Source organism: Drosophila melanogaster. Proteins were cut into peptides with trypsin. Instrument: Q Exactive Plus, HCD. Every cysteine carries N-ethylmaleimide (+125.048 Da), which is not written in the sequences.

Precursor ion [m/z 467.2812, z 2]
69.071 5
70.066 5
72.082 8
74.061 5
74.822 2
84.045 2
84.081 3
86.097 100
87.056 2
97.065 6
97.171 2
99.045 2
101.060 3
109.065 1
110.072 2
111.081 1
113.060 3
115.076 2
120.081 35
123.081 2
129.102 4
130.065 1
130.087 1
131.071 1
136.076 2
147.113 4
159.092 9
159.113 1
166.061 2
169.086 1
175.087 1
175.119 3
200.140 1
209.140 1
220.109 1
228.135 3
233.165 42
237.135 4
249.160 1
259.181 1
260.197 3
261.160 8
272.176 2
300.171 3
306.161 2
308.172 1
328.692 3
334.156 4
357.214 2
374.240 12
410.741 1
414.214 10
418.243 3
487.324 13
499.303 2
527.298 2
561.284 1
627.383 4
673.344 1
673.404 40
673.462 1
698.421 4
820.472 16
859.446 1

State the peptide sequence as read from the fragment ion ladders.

The precursor appears at m/z 467.2812 with charge 2+; its neutral mass is 932.548 Da.

y ions, from the C-terminus, starting at water plus a proton (19.018):
y1 147.113: +128.095 = K
y2 260.197: +113.084 = L/I
y3 374.240: +114.043 = N
y4 487.324: +113.084 = L/I
y5 673.404: +186.080 = W
y6 820.472: +147.068 = F
MH+ - last y ion: 113.08 = L/I

This spectrum was matched to IFWLNLK, which has a computed mass of 932.548 Da. Note that the steps do not separate L from I.

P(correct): 0.99
What each peak is:
| m/z | ion |
|---|---|
| 147.113 | y1 |
| 260.197 | y2 |
| 374.240 | y3 |
| 487.324 | y4 |
| 673.404 | y5 |
| 820.472 | y6 |
| 410.741 | y6 2+ |
| 261.160 | b2 |
| 129.102 | y1-H2O |
| 130.087 | y1-NH3 |
| 357.214 | y3-NH3 |
| 328.692 | y5-NH3 2+ |
| 233.165 | a2 |
| 200.140 | int LN-CO |
| 228.135 | int LN |
| 272.176 | int WL-CO |
| 300.171 | int WL |
| 306.161 | int FW-CO |
| 334.156 | int FW |
| 414.214 | int WLN |
| 527.298 | int WLNL |
| 561.284 | int FWLN |
| 84.081 | imm(K-NH3) |
| 86.097 | imm(L/I) |
| 87.056 | imm(N) |
| 120.081 | imm(F) |
| 159.092 | imm(W) |